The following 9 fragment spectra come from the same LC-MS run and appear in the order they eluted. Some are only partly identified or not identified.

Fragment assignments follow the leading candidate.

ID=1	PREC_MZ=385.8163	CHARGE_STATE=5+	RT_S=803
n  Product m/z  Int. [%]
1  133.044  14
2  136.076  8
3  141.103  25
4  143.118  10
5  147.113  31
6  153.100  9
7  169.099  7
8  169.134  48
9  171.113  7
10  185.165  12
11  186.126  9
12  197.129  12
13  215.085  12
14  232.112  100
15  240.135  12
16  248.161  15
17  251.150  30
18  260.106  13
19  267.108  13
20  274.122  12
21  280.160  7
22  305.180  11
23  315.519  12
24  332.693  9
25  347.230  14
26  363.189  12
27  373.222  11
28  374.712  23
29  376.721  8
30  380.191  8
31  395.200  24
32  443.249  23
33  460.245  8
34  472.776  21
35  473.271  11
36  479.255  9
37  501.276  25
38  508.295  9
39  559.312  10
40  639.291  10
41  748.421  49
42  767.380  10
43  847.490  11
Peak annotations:
147.113 → y1 +K
248.161 → y2 +T
347.230 → y3 +V
748.421 → y6 +SEK(+57.02)
374.712 → y6^2
847.490 → y7 +V
472.776 → y8^2 +P
315.519 → y8^3
274.122 → b2 +LC(+57.02)
380.191 → internal-LHE
133.044 → C(cam) immonium
Possible peptides: {"LC(+57.02)VLHEKTPVSEK(+57.02)VTK": "30%", "LC(+57.02)VLHEKTPVSE(+57.02)KVTK": "10%"}

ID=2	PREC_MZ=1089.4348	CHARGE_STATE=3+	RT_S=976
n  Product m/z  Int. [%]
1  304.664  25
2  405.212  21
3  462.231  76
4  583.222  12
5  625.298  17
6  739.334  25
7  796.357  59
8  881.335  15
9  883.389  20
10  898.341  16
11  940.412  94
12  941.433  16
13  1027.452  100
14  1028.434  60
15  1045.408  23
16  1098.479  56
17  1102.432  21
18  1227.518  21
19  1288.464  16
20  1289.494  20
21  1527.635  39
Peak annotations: -
Possible peptides: no confident match

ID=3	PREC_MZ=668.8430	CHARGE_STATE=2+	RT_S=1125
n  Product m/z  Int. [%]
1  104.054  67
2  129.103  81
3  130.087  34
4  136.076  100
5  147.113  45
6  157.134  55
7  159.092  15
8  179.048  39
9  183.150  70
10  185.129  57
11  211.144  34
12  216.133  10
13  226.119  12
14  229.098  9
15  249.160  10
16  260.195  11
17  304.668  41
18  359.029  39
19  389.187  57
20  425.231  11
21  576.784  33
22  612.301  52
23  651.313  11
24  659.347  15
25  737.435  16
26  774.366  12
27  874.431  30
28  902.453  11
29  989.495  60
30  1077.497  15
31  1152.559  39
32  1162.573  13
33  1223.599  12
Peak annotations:
147.113 → y1 +K
260.195 → y2 +L
659.347 → y5 +FE(+21.98)T
774.366 → y6 +D
902.453 → y7 +K
989.495 → y8 +S
1152.559 → y9 +Y
576.784 → y9^2
1223.599 → y10 +A
612.301 → y10^2
185.129 → b2 +IA
1077.497 → b9
129.103 → y1-18
130.087 → y1-17
157.134 → a2
216.133 → internal-SK
136.076 → Y immonium
Possible peptides: {"IAYSKDFETLK, carrying a sodium ion in place of a proton (+21.982 Da) at an undetermined site": "90%"}

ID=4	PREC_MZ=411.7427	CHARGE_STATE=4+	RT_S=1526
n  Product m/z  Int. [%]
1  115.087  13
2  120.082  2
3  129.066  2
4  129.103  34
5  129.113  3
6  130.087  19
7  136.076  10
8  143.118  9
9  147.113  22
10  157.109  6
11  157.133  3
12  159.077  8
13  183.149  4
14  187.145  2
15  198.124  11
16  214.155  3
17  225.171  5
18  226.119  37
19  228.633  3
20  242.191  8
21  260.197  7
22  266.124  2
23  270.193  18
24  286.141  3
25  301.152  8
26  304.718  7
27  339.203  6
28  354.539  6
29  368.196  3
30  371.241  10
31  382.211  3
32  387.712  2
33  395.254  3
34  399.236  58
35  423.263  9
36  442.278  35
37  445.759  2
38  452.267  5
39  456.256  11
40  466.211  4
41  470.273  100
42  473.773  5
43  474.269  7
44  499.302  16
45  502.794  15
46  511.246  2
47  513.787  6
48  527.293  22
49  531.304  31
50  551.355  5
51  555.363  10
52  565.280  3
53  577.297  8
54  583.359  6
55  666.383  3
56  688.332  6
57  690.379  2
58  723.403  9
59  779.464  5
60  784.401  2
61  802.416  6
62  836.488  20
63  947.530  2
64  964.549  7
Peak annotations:
147.113 → y1 +K
260.197 → y2 +L
423.263 → y3 +Y
551.355 → y4 +K
723.403 → y5 +D(+57.02)
836.488 → y6 +I
964.549 → y7 +Q
531.304 → y8^2 +P
354.539 → y8^3
270.193 → b2 +RI
399.236 → b3 +E
470.273 → b4 +A
583.359 → b5 +I
129.103 → y1-18
130.087 → y1-17
947.530 → y7-17
473.773 → y7-18^2
474.269 → y7-17^2
382.211 → b3-17
452.267 → b4-18
129.113 → a1
371.241 → a3
442.278 → a4
555.363 → a5
198.124 → internal-PQ-28
226.119 → internal-PQ
286.141 → internal-ID(+57.02)
301.152 → internal-D(+57.02)K
339.203 → internal-IPQ
577.297 → internal-ID(+57.02)KY
802.416 → internal-PQID(+57.02)KY
136.076 → Y immonium
Possible peptides: {"RIEAIPQID(+57.02)KYLK": "70%"}

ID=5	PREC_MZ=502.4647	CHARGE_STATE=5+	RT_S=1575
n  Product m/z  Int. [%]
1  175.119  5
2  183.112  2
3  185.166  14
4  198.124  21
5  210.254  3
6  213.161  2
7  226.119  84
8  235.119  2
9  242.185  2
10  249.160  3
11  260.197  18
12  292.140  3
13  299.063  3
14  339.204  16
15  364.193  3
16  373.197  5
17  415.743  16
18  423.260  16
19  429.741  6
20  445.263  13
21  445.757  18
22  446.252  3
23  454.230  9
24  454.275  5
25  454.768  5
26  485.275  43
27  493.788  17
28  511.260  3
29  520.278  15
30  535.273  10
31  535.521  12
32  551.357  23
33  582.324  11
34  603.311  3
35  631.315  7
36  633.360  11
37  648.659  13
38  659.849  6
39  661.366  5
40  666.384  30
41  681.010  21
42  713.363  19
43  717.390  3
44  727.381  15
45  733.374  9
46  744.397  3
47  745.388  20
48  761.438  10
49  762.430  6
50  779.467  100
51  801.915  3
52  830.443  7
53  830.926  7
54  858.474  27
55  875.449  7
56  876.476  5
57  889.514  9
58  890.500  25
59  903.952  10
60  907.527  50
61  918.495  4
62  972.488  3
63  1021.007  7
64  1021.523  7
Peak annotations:
175.119 → y1 +R
661.366 → y5
659.849 → y11^2
733.374 → y12^2 +F
801.915 → y13^2 +H
875.449 → y14^2 +F
972.488 → y15^2 +H(+57.02)
648.659 → y15^3
1021.007 → y16^2 +P
681.010 → y16^3
713.363 → y17^3 +P
213.161 → b2 +VL
744.397 → y6-18
745.388 → y6-17
373.197 → y6-17^2
185.166 → a2
Possible peptides: {"VLSAPPH(+57.02)FHFGQTNRTPEFLR": "55%", "VLSAPPHFH(+57.02)FGQTNRTPEFLR": "10%", "(+57.02)-VLSAPPHFHFGQTNRTPEFLR": "5%"}

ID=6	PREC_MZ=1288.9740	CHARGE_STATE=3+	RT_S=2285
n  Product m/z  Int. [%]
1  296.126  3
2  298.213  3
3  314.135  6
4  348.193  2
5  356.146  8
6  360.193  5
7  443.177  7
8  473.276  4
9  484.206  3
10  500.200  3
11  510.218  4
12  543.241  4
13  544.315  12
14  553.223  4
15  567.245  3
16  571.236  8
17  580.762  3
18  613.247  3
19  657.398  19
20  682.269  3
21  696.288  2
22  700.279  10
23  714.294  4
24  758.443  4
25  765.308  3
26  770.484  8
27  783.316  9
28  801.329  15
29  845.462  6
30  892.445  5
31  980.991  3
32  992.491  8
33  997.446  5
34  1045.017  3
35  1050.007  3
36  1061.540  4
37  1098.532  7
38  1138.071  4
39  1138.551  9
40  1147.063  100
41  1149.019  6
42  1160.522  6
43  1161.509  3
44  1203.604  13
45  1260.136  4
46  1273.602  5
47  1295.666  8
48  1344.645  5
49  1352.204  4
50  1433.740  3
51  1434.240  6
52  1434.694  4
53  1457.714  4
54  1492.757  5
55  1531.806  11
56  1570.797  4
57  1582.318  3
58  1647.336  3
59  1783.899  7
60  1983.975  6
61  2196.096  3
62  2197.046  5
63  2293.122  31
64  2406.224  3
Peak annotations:
845.462 → y6
1061.540 → y8 +SE
1492.757 → y12
1783.899 → y15 +GPH
892.445 → y15^2
1983.975 → y17 +AE
992.491 → y17^2
1050.007 → y18^2 +D
1098.532 → y19^2 +P
2293.122 → y20 +P
1147.063 → y20^2
2406.224 → y21 +L
1203.604 → y21^2
1260.136 → y22^2 +L
1295.666 → y23^2 +A
1352.204 → y24^2 +L
1433.740 → y25^2 +Y
1531.806 → y27^2 +PV
1582.318 → y28^2 +T
314.135 → b3 +SPE
443.177 → b4 +E
500.200 → b5 +G
571.236 → b6 +A
700.279 → b7 +E
801.329 → b8 +T
997.446 → b10 +PV
1160.522 → b11 +Y
1273.602 → b12 +L
1344.645 → b13 +A
1457.714 → b14 +L
1570.797 → b15 +L
1138.071 → y20-18^2
1138.551 → y20-17^2
296.126 → b3-18
553.223 → b6-18
682.269 → b7-18
783.316 → b8-18
543.241 → a6
298.213 → internal-LAL
348.193 → internal-YLA
356.146 → internal-PEE
360.193 → internal-PVY
473.276 → internal-PVYL
484.206 → internal-PEEGA
510.218 → internal-PPDAE
544.315 → internal-PVYLA
567.245 → internal-PPDAEG
613.247 → internal-PEEGAE
657.398 → internal-PVYLAL
1434.240 → y25^2 13C
Possible peptides: {"SPEEGAETPVYLALLPPDAEGPHGQFVSEKRVEQW with an M+2 precursor": "99%"}

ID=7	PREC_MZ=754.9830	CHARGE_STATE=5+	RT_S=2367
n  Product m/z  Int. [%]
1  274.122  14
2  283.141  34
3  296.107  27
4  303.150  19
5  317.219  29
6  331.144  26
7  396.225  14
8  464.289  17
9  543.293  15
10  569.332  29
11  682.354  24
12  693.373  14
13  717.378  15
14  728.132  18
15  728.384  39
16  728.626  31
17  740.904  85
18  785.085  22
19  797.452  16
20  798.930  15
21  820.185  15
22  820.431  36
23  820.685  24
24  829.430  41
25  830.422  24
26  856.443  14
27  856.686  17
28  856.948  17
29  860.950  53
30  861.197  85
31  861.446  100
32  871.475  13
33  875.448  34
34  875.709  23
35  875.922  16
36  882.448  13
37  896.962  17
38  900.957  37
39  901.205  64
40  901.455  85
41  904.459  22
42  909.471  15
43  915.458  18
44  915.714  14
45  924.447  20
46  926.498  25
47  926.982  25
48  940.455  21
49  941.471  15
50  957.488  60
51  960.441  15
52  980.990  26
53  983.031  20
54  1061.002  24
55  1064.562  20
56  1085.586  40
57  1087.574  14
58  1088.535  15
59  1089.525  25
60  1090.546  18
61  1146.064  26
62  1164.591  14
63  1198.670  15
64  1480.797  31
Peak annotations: -
Possible peptides: unassigned

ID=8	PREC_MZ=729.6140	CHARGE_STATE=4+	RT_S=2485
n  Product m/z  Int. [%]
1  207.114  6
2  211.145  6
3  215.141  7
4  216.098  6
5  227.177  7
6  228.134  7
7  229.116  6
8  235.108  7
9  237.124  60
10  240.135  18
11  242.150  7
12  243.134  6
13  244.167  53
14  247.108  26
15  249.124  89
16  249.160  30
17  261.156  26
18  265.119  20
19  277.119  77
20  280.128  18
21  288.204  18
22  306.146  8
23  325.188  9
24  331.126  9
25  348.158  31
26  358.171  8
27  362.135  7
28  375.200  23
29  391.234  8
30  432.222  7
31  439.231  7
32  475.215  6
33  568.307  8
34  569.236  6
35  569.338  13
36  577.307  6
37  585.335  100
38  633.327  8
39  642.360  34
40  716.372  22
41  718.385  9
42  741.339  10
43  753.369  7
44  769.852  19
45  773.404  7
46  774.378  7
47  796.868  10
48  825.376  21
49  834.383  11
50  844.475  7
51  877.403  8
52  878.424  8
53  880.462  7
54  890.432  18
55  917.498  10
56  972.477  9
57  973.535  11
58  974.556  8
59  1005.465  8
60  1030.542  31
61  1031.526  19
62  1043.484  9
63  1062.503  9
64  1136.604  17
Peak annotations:
261.156 → y2 +NK
375.200 → y3 +N
585.335 → y5 +PI
716.372 → y6 +M
844.475 → y7 +K
769.852 → y12^2
890.432 → y14^2 +LQ
880.462 → y22^3
277.119 → b2 +FE
348.158 → b3 +A
718.385 → b6 +LEK
973.535 → b9 +IAA
1136.604 → b10 +Y
358.171 → y3-17
568.307 → y5-17
825.376 → y13-17^2
249.124 → a2
207.114 → internal-AY-28
211.145 → internal-PI
215.141 → internal-LE-28
216.098 → internal-QS
228.134 → internal-IN
235.108 → internal-AY
242.150 → internal-LQ
243.134 → internal-LE
306.146 → internal-AAY
325.188 → internal-PIN
439.231 → internal-PINN
Possible peptides: {"FEALEKIAAYLQSD(+57.02)QFC(+57.02)KMPINNK": "35%"}

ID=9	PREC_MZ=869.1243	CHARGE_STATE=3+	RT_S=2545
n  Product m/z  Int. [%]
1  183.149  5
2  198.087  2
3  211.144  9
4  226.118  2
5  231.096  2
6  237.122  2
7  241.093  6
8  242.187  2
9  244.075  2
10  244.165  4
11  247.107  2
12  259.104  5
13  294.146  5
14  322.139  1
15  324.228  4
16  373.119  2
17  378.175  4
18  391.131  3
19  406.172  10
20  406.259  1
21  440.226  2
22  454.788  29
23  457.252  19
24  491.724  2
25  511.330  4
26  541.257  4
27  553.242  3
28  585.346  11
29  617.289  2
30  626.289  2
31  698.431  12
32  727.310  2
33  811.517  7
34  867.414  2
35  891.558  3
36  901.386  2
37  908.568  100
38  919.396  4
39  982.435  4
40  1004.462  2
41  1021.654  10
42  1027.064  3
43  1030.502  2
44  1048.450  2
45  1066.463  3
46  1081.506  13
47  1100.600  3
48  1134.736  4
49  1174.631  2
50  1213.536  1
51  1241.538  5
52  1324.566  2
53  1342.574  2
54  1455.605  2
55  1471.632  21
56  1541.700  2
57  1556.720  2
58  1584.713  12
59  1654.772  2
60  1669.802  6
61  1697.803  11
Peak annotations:
457.252 → y4
585.346 → y5 +K
698.431 → y6 +I
811.517 → y7 +L
406.259 → y7^2
908.568 → y8 +P
454.788 → y8^2
1021.654 → y9 +L
511.330 → y9^2
1134.736 → y10 +L
1027.064 → y18^2
1100.600 → y19^2 +F
259.104 → b2 +(+43.01)-TN
406.172 → b3 +F
553.242 → b4 +F
867.414 → b7 +GTR
982.435 → b8 +D
491.724 → b8^2
1081.506 → b9 +V
541.257 → b9^2
1241.538 → b10 +C(+57.02)
1342.574 → b11 +T
1471.632 → b12 +E
1584.713 → b13 +L
1697.803 → b14 +L
440.226 → y4-17
241.093 → b2-18
1324.566 → b11-18
727.310 → b12-18^2
378.175 → a3
1213.536 → a10
1556.720 → a13
1669.802 → a14
183.149 → internal-LP-28
211.144 → internal-LP
226.118 → internal-PQ
231.096 → internal-TE
242.187 → internal-IK
324.228 → internal-LLP
373.119 → internal-C(+57.02)TE-18
391.131 → internal-C(+57.02)TE
Possible peptides: {"(+43.01)-TNFFGTRDVC(+57.02)TELLPLIKPQGR": "90%"}

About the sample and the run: Sample origin: Homo sapiens. Conditions of this sample: material: cell lysate GST pull-down; extract: GST affinity purification, tryptic peptides. Protease for the digest: trypsin. Spectra were recorded on Q Exactive using HCD fragmentation.